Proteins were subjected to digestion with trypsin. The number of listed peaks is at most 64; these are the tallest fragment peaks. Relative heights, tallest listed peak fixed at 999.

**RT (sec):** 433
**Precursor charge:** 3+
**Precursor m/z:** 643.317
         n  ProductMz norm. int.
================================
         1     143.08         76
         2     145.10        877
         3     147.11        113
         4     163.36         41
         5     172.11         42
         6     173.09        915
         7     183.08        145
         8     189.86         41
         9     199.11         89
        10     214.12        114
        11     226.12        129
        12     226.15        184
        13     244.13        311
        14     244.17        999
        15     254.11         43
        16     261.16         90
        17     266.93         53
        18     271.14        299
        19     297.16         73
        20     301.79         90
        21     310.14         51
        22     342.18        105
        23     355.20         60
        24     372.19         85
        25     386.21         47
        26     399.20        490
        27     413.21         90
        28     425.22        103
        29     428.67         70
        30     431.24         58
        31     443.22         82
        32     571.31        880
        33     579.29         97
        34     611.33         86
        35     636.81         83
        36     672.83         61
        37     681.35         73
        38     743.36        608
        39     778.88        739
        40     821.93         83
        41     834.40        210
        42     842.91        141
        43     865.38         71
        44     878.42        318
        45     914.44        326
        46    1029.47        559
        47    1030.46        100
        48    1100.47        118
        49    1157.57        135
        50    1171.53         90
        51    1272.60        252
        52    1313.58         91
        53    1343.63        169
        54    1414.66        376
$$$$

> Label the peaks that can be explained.
147.11 (y1+), 244.17 (y2+), 571.31 (y5+), 914.44 (y8+), 1029.47 (y9+), 1157.57 (y10+), 579.29 (y10++), 1272.60 (y11+), 636.81 (y11++), 1343.63 (y12+), 1414.66 (y13+), 743.36 (y14++), 778.88 (y15++), 878.42 (y17++), 173.09 (b2+), 244.13 (b3+), 372.19 (b4+), 443.22 (b5+), 842.91 (b17++), 226.15 (y2-H2O+), 355.20 (y3-H2O+), 681.35 (y6-H2O+), 834.40 (y16-NH3++), 226.12 (b3-H2O+), 425.22 (b5-H2O+), 145.10 (a2+), 143.08 (int. AA), 199.11 (int. PT), 214.12 (int. AAA), 271.14 (int. AAQ), 342.18 (int. AAQA)

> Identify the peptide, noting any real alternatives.
TAAQAAAADKDSQQPTEPK
Confidence: confident, 99%

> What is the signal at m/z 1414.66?
The ion y13+ accounts for m/z 1414.66: the last 13 residues (AADKDSQQPTEPK), charge 1+.

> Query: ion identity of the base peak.
The ion observed at m/z 244.17 is y2+. It represents the last 2 residues (PK), charge 1+.

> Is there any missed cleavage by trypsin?
Missed after K10; count 1.

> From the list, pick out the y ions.
y1, y2, y5, y8, y9, y10, y11, y12, y13, y14, y15 and y17.